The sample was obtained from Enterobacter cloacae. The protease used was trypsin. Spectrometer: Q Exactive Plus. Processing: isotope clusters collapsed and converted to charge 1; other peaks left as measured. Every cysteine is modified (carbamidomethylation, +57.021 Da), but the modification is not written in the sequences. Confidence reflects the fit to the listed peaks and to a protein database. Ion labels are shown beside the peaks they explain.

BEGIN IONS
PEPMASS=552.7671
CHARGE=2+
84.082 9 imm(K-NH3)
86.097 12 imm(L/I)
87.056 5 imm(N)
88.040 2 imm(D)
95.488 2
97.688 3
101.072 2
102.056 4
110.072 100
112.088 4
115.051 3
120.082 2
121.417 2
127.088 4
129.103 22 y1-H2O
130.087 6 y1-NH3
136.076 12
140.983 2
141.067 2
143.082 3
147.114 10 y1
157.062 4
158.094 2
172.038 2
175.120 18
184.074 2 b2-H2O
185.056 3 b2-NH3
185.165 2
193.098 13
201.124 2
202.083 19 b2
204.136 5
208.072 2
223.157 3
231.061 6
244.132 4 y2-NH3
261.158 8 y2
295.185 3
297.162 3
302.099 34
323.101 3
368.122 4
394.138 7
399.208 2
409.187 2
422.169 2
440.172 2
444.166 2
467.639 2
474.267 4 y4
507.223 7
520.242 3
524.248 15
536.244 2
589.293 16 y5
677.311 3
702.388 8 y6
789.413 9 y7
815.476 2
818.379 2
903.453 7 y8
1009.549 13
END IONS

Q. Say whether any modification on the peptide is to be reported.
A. No reportable modification.

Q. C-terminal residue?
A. Lysine (K).

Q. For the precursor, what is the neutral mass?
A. Take the m/z, subtract 1.00728, multiply what remains by 2, and you get 1103.520 Da.

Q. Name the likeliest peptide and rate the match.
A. SNNSLDNVNK
Probability: 0.99
Also possible: none

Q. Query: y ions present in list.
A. y1, y2, y4, y5, y6, y7 and y8.

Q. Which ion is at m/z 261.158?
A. The annotation at m/z 261.158 is y2, which stands for the last 2 residues (NK), charge 1+.

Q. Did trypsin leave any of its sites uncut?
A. There are none.

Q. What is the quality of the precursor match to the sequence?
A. From the calculated m/z, 552.7676, an error of -1.0 ppm follows.